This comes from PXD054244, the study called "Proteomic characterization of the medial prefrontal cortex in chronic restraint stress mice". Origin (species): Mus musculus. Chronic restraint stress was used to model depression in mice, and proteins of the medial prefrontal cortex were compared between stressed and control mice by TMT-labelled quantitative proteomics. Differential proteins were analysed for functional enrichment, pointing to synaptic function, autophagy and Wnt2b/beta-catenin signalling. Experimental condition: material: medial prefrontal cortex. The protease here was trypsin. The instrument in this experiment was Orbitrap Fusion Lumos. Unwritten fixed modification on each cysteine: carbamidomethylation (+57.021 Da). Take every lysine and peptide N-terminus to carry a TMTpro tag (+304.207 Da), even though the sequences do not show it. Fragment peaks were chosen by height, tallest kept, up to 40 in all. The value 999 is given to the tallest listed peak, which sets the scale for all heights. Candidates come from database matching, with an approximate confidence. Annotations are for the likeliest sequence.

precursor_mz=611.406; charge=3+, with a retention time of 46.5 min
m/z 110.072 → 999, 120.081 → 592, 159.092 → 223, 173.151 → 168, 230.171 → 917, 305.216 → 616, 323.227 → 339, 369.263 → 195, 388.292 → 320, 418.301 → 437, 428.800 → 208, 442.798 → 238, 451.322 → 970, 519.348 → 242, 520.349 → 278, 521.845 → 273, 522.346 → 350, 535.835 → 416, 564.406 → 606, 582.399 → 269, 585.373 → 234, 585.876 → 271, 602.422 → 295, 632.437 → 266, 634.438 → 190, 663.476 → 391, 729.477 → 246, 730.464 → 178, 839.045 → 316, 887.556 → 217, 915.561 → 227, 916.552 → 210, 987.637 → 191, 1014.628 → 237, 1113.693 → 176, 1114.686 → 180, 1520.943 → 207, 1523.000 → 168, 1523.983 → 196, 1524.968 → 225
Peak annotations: y1 at 451.322, y2 at 564.406, y3 at 663.476, b1++ at 369.263, b2++ at 442.798, b3++ at 535.835, b4++ at 585.373, F immonium at 120.081, W immonium at 159.092, whole tag at 305.216, b4++ isotope at 585.876
Peptide matches:
- KFWVVLK	very high
PTMs: only the fixed ones; Elemental formula: C72[13C]21H149N13[15N]6O17; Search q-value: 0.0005; Protein's organism: Mus musculus; Order not fixed by the main ion series: none